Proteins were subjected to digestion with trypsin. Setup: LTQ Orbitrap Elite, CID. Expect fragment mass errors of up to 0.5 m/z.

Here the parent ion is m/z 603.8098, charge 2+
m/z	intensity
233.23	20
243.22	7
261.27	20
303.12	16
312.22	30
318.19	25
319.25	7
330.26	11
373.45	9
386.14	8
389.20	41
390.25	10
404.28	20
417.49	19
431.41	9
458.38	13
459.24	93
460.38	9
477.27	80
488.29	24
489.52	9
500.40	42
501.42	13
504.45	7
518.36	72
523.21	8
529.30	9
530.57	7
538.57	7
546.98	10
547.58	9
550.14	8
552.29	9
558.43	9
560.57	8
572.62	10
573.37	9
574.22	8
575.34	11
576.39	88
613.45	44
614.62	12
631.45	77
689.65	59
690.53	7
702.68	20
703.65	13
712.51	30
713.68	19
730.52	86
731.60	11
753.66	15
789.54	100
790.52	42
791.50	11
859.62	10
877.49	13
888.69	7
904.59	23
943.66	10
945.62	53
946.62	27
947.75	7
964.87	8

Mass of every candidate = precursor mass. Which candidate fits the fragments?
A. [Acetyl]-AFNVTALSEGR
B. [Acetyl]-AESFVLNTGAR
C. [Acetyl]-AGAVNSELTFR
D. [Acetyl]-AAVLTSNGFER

[Acetyl]-AESFVLNTGAR, option B.

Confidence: 0.99
Peak labels:
- 459.24: b4-18
- 576.39: b5
- 730.52: y7
- 477.27: b4
- 631.45: y6
- 518.36: y5
- 712.51: y7-18
- 312.22: b3-18
- 904.59: b8
- 404.28: y4
- 303.12: y3
- 877.49: y8
- 731.60: y7 M+1
- 330.26: b3
- 460.38: b4-18 M+1
- 547.58: y10(2+)
- 558.43: b5-18
- 538.57: y10-18(2+)
- 243.22: b2